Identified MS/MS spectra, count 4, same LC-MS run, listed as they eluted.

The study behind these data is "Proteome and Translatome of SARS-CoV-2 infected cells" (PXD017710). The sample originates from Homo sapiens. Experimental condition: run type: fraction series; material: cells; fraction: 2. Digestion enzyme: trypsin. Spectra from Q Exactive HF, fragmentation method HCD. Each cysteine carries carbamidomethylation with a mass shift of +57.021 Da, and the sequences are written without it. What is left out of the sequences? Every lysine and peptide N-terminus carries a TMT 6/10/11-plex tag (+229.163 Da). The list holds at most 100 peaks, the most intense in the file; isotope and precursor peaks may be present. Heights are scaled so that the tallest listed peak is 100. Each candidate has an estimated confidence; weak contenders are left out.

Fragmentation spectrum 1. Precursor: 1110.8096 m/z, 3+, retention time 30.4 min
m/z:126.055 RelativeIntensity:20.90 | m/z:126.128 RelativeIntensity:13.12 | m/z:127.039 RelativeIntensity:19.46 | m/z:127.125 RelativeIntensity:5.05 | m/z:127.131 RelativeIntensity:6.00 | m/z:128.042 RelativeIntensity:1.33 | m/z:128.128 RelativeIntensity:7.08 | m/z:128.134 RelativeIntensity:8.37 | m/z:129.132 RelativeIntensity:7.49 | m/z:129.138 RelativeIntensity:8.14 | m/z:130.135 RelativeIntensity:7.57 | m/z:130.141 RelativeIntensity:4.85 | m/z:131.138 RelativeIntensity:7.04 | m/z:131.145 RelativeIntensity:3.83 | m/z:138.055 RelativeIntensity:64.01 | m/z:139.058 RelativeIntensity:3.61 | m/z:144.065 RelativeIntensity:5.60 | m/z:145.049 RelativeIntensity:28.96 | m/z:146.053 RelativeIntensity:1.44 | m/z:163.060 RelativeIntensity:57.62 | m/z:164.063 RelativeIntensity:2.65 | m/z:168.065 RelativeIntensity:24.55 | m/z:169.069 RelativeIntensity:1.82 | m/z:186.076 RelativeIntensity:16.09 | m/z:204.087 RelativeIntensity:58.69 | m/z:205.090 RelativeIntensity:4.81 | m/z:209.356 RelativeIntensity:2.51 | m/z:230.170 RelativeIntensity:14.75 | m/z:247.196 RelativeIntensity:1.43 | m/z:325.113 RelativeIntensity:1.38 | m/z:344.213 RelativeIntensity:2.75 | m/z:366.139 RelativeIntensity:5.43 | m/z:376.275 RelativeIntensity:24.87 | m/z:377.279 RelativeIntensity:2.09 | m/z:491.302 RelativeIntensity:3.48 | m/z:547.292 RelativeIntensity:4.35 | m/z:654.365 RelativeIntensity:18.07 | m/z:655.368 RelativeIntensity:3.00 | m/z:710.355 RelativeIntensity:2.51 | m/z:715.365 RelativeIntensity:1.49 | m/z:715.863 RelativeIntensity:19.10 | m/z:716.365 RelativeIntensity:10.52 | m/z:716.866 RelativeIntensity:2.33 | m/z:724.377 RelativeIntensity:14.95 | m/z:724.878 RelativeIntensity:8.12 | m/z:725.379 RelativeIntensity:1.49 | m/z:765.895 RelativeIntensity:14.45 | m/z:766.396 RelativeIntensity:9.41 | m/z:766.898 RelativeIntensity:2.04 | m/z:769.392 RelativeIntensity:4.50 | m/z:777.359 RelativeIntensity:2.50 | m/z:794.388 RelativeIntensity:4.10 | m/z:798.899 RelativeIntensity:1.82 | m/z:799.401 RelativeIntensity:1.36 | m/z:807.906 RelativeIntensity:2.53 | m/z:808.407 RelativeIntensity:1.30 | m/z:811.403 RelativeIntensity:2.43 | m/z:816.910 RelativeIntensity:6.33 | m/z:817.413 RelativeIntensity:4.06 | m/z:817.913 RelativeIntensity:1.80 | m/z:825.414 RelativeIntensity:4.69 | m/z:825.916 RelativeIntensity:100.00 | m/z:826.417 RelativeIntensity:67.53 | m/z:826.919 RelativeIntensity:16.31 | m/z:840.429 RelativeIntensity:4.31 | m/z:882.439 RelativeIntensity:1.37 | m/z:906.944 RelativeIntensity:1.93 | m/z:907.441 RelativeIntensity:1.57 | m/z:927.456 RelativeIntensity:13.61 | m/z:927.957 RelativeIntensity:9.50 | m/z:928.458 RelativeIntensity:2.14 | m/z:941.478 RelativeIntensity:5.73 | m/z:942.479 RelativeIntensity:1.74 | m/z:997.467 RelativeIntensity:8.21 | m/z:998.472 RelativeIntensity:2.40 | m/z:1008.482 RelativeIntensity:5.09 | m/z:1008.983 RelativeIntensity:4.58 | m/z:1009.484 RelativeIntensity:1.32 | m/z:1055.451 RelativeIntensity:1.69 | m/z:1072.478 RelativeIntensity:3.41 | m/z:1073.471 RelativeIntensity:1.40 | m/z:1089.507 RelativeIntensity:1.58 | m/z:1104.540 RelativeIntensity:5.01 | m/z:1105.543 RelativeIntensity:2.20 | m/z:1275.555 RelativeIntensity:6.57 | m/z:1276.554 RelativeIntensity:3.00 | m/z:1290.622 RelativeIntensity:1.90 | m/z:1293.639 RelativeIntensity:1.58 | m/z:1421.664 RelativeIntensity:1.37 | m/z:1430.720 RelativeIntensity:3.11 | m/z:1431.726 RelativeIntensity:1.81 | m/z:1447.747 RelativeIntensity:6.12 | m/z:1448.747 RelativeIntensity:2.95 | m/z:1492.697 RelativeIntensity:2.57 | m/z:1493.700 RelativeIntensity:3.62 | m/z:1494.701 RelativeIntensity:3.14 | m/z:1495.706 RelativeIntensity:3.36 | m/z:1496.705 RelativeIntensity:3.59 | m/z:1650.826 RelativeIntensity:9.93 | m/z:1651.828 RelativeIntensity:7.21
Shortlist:
1) NYTADYDK with an N-glycan of about 1882 Da, composition not settled, taking the precursor as the M+1 isotope peak: 90%
Assignments:
mz,ion
126.128,reporter
127.125,reporter
127.131,reporter
128.128,reporter
128.134,reporter
129.132,reporter
129.138,reporter
130.135,reporter
130.141,reporter
131.138,reporter
131.145,reporter
138.055,HexNAc fragment
139.058,HexNAc fragment isotope
144.065,HexNAc fragment
168.065,HexNAc-2H2O
169.069,HexNAc-2H2O isotope
186.076,HexNAc-H2O
204.087,HexNAc
205.090,HexNAc isotope
230.170,whole tag
344.213,b1
366.139,HexHexNAc
376.275,y1
377.279,y1 isotope
491.302,y2
654.365,y3
655.368,y3 isotope
724.377,Y0^2+
724.878,Y0^2+ isotope
725.379,Y0^2+ 2nd isotope
766.396,a5
769.392,y4
777.359,b5-17
794.388,b5
825.916,Y1^2+
826.417,Y1^2+ isotope
826.919,Y1^2+ 2nd isotope
840.429,y5
927.456,Y2^2+
927.957,Y2^2+ isotope
928.458,Y2^2+ 2nd isotope
941.478,y6
942.479,y6 isotope
1008.482,Y3^2+
1008.983,Y3^2+ isotope
1009.484,Y3^2+ 2nd isotope
1055.451,b7-17
1072.478,b7
1089.507,Y4^2+
1104.540,y7
1105.543,y7 isotope
1447.747,Y0
1448.747,Y0 isotope
1650.826,Y1
1651.828,Y1 isotope

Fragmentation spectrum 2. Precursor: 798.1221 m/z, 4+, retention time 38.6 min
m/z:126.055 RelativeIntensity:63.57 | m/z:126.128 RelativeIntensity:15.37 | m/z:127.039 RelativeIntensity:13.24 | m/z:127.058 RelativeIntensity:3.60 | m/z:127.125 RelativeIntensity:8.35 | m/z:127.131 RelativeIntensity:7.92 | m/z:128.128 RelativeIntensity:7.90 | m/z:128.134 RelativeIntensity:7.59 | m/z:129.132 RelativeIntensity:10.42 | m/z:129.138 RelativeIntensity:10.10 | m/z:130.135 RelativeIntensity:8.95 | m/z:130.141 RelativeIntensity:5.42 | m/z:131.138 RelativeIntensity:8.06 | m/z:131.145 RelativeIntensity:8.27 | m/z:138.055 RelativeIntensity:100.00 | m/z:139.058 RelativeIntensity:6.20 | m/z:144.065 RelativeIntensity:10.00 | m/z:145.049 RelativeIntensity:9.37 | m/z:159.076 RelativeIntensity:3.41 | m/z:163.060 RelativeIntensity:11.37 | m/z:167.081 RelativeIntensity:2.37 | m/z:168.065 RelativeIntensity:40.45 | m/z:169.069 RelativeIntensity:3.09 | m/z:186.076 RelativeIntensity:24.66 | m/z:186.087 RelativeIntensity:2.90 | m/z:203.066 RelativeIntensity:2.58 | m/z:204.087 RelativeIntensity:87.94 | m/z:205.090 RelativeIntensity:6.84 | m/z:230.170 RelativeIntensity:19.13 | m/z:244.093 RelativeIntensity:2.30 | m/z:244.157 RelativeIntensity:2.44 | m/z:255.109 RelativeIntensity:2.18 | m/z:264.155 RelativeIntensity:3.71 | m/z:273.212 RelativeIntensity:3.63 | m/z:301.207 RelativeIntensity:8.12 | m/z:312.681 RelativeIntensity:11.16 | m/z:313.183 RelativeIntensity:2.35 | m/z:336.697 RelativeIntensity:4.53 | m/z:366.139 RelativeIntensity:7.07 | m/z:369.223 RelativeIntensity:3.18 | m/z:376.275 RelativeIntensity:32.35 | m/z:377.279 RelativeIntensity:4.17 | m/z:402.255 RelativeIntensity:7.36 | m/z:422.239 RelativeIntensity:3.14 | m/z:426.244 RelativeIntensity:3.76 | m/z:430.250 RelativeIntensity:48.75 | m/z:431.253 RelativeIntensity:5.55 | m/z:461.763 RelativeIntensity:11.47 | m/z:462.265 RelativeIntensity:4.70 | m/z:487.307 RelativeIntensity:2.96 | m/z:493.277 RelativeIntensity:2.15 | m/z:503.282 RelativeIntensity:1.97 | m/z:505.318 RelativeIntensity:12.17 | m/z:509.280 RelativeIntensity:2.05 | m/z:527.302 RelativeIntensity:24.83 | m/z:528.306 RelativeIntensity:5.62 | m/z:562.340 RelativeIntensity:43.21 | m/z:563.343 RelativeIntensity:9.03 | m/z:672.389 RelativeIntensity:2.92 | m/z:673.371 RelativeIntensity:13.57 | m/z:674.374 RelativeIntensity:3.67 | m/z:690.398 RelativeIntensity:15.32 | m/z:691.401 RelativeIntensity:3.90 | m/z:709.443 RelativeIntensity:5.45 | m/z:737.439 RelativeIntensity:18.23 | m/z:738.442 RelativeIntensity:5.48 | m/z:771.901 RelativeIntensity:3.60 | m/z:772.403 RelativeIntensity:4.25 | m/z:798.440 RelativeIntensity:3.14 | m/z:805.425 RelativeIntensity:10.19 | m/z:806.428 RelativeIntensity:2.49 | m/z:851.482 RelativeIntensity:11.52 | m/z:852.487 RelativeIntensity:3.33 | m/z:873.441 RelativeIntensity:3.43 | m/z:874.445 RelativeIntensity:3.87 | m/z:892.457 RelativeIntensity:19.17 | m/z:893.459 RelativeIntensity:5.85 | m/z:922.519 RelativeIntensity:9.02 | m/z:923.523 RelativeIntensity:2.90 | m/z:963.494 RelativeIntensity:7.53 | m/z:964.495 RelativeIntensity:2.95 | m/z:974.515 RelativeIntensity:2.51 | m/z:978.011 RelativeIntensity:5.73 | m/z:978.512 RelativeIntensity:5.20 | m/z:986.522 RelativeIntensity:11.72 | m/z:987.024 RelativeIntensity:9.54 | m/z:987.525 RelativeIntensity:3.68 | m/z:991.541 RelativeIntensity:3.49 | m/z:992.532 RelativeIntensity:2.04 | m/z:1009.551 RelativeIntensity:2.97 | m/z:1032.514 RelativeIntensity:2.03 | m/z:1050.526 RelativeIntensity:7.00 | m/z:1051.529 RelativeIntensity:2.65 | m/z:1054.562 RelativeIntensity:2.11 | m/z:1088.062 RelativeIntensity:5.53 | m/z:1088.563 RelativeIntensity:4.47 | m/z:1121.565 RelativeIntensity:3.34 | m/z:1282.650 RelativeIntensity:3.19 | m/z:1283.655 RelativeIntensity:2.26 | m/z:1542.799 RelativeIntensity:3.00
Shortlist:
1) AEPPLN(+1216.42)ASASDQGEK as its M+1 isotope: 90%
Modified residues: an N-glycan of composition HexNAc2Hex5 on N6; Chemical formula: C124[13C]8H216N22[15N]2O65
Assignments:
mz,ion
126.128,reporter
127.125,reporter
127.131,reporter
128.128,reporter
128.134,reporter
129.132,reporter
129.138,reporter
130.135,reporter
130.141,reporter
131.138,reporter
131.145,reporter
138.055,HexNAc fragment
139.058,HexNAc fragment isotope
144.065,HexNAc fragment
159.076,internal AS
168.065,HexNAc-2H2O
169.069,HexNAc-2H2O isotope
186.076,HexNAc-H2O
186.087,internal NA
203.066,internal SD
204.087,HexNAc
205.090,HexNAc isotope
230.170,whole tag
244.093,internal DQ
244.157,y2-18^2+
273.212,a1
301.207,b1
336.697,y4-18^2+
366.139,HexHexNAc
376.275,y1
377.279,y1 isotope
402.255,a2
422.239,internal PPLN
430.250,b2
431.253,b2 isotope
487.307,y2-18
493.277,internal PPLNA
505.318,y2
527.302,b3
528.306,b3 isotope
562.340,y3
563.343,y3 isotope
672.389,y4-18
673.371,y4-17
674.374,y4-17 isotope
690.398,y4
691.401,y4 isotope
709.443,a5
737.439,b5
738.442,b5 isotope
771.901,y13^2+
772.403,y13^2+ isotope
805.425,y5
806.428,y5 isotope
851.482,b6
852.487,b6 isotope
874.445,y6-18
892.457,y6
893.459,y6 isotope
922.519,b7
923.523,b7 isotope
963.494,y7
964.495,y7 isotope
986.522,Y0^2+
987.024,Y0^2+ isotope
987.525,Y0^2+ 2nd isotope
991.541,b8-18
992.532,b8-17
1009.551,b8
1032.514,y8-18
1050.526,y8
1051.529,y8 isotope
1088.062,Y1^2+
1088.563,Y1^2+ isotope
1121.565,y9
1282.650,b11
1283.655,b11 isotope
1542.799,y13

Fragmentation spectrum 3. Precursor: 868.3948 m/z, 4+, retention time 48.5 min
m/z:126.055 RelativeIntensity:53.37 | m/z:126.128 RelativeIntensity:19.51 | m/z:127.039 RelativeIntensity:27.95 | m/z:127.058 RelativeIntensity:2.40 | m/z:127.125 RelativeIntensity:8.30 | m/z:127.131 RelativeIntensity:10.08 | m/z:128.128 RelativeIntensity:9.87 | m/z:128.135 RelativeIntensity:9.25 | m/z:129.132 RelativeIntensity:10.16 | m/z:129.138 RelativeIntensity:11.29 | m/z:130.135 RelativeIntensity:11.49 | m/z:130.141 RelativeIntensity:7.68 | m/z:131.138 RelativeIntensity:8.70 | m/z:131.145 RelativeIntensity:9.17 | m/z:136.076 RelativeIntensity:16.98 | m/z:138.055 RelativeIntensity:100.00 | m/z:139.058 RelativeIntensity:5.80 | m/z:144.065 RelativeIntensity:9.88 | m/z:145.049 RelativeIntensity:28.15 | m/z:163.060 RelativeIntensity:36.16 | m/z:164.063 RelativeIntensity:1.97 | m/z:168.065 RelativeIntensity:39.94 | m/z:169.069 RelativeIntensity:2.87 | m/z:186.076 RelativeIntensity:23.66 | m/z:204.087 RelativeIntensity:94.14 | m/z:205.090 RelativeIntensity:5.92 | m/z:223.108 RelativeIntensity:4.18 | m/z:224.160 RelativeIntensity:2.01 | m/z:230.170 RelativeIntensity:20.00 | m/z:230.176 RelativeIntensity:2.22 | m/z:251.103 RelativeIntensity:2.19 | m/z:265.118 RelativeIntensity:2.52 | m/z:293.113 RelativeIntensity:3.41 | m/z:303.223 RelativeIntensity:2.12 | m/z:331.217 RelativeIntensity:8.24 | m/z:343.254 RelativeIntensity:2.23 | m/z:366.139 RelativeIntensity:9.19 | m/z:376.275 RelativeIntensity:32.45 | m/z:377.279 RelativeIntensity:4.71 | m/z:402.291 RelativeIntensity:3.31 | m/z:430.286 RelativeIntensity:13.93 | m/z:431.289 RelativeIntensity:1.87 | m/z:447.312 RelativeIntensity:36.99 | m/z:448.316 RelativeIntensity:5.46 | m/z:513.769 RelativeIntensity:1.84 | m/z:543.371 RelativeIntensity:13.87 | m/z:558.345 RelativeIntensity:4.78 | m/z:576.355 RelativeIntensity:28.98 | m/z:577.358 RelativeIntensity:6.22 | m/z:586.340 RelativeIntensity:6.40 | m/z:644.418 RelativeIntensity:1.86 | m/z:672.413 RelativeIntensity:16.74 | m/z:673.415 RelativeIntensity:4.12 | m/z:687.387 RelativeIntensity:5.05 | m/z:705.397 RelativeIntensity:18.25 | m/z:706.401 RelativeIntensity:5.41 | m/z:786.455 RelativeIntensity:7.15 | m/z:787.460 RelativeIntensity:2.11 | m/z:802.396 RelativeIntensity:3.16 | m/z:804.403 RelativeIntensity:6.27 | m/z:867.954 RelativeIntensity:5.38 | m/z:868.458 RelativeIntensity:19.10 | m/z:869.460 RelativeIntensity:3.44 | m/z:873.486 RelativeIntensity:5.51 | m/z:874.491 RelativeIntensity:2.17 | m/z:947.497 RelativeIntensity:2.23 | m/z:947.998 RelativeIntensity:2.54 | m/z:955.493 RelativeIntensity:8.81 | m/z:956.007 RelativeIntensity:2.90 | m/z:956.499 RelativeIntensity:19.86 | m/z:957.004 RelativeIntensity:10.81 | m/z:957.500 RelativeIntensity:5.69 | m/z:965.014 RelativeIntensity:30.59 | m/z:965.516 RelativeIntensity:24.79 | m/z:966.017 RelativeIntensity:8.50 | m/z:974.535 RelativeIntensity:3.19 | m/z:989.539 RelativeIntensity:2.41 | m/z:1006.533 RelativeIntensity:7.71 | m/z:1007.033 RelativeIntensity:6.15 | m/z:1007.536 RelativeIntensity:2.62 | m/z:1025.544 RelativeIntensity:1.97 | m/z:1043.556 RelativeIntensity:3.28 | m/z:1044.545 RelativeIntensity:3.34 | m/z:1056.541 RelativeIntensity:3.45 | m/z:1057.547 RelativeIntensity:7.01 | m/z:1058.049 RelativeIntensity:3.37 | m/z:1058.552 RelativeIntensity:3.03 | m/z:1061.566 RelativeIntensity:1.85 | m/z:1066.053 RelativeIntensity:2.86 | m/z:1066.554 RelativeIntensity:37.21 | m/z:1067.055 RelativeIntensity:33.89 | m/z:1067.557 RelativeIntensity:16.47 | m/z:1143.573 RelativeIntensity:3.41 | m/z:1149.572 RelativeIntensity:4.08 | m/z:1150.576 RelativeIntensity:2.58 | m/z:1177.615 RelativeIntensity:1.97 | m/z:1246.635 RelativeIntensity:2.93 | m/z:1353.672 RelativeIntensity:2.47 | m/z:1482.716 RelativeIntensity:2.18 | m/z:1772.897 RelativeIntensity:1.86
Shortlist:
1) TVLEN(+1540.53)STSYEEAK as its M+1 isotope: 90%
Modified residues: an N-glycan of composition HexNAc2Hex7 on N5; Chemical formula: C136[13C]8H235N19[15N]2O75
Assignments:
mz,ion
126.128,reporter
127.125,reporter
127.131,reporter
128.128,reporter
128.135,reporter
129.132,reporter
129.138,reporter
130.135,reporter
130.141,reporter
131.138,reporter
131.145,reporter
136.076,imm. Y
138.055,HexNAc fragment
139.058,HexNAc fragment isotope
144.065,HexNAc fragment
168.065,HexNAc-2H2O
169.069,HexNAc-2H2O isotope
186.076,HexNAc-H2O
204.087,HexNAc
205.090,HexNAc isotope
223.108,internal SY-28
224.160,y2^2+
230.170,whole tag
251.103,internal SY
265.118,internal YE-28
293.113,internal YE
303.223,a1
331.217,b1
366.139,HexHexNAc
376.275,y1
377.279,y1 isotope
402.291,a2
430.286,b2
431.289,b2 isotope
447.312,y2
448.316,y2 isotope
543.371,b3
558.345,y3-18
576.355,y3
577.358,y3 isotope
644.418,a4
672.413,b4
673.415,b4 isotope
687.387,y4-18
705.397,y4
706.401,y4 isotope
786.455,b5
787.460,b5 isotope
873.486,b6
874.491,b6 isotope
955.493,y6
956.499,y6 isotope
957.500,y6 2nd isotope
965.014,Y0^2+
965.516,Y0^2+ isotope
966.017,Y0^2+ 2nd isotope
974.535,b7
1043.556,b8-18
1044.545,b8-17
1056.541,y7
1057.547,y7 isotope
1058.552,y7 2nd isotope
1061.566,b8
1066.554,Y1^2+
1067.055,Y1^2+ isotope
1067.557,Y1^2+ 2nd isotope
1143.573,y8
1353.672,b10
1482.716,b11

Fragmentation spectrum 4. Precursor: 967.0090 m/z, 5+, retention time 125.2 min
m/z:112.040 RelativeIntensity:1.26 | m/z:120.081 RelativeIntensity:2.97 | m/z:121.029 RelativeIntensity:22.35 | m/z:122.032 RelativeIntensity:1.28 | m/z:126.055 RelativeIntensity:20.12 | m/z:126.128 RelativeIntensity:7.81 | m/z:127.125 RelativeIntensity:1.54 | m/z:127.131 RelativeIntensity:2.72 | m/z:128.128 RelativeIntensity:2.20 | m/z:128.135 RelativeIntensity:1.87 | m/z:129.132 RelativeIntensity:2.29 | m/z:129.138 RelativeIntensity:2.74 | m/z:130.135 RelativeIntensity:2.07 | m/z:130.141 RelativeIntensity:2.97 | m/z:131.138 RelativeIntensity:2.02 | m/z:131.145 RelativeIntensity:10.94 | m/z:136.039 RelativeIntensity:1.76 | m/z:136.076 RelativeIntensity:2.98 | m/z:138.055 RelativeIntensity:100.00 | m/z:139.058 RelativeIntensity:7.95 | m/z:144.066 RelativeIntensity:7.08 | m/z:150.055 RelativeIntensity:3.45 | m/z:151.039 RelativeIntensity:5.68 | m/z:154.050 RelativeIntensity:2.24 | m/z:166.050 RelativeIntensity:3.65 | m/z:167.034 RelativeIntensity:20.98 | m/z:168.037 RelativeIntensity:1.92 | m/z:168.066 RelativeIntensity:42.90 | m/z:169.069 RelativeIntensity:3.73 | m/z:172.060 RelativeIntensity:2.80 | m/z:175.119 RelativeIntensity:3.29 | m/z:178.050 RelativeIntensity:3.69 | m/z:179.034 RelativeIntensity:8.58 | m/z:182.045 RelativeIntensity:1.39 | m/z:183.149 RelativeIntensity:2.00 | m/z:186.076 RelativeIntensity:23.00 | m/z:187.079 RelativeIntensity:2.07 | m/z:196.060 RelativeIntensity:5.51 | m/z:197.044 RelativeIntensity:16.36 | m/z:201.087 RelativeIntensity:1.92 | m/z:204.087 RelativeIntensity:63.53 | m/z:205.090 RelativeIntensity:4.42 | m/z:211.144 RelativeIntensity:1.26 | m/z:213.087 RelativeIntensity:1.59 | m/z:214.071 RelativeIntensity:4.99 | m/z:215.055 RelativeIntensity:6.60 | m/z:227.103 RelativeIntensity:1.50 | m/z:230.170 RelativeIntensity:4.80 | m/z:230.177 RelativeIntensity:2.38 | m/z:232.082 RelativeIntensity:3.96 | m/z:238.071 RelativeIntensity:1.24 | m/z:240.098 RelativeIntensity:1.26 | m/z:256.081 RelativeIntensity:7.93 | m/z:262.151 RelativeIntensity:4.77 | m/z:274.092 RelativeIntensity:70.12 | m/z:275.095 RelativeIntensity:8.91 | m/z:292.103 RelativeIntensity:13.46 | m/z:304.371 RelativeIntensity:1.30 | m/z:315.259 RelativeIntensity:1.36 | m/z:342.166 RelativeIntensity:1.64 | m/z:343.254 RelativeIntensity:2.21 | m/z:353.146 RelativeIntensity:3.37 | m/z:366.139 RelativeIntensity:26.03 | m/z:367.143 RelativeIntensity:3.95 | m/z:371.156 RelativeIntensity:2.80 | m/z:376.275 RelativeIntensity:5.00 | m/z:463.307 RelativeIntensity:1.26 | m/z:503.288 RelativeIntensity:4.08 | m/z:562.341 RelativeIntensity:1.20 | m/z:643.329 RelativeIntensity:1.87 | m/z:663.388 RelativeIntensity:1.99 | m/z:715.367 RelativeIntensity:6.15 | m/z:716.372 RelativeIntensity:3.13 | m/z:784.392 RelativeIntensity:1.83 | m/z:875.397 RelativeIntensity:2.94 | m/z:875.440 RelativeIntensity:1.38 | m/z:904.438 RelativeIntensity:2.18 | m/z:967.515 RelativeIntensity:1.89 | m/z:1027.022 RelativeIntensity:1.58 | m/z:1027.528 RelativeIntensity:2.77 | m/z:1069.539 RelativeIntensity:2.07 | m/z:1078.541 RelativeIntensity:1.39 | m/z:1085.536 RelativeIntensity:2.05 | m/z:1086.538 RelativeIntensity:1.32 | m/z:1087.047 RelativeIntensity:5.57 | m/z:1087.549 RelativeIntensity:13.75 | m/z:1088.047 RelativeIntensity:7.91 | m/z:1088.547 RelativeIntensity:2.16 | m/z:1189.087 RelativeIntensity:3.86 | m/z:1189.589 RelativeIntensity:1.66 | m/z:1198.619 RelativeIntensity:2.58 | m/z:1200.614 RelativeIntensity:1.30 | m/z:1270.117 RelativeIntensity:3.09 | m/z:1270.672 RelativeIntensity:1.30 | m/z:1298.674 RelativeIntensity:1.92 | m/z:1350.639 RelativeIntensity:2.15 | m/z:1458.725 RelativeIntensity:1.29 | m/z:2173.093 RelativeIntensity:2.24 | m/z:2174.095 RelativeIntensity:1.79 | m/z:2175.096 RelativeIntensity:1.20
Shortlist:
1) LCPDCPLLAPLN(+2861.00)DSR: 90%
Modified residues: an N-glycan of composition HexNAc5Hex6NeuAc3 on N12; Chemical formula: C190[13C]4H317N30[15N]O105S2; Precursor error: +2.5 ppm
Assignments:
mz,ion
126.128,reporter
127.125,reporter
127.131,reporter
128.128,reporter
128.135,reporter
129.132,reporter
129.138,reporter
130.135,reporter
130.141,reporter
131.138,reporter
131.145,reporter
138.055,HexNAc fragment
139.058,HexNAc fragment isotope
144.066,HexNAc fragment
168.066,HexNAc-2H2O
169.069,HexNAc-2H2O isotope
175.119,y1
183.149,internal PL-28
186.076,HexNAc-H2O
187.079,HexNAc-H2O isotope
204.087,HexNAc
205.090,HexNAc isotope
211.144,internal PL
213.087,internal PD
230.170,whole tag
262.151,y2
274.092,NeuAc-H2O
275.095,NeuAc-H2O isotope
292.103,NeuAc
315.259,a1
343.254,b1
366.139,HexHexNAc
367.143,HexHexNAc isotope
503.288,b2
715.367,b4
716.372,b4 isotope
875.397,b5
1085.536,b7
1086.538,b7 isotope
1087.047,Y1^2+
1087.549,Y1^2+ isotope
1088.047,Y1^2+ 2nd isotope
1088.547,Y1^2+ 3rd isotope
1198.619,b8
1350.639,Y4^2+
2173.093,Y1
2174.095,Y1 isotope
2175.096,Y1 2nd isotope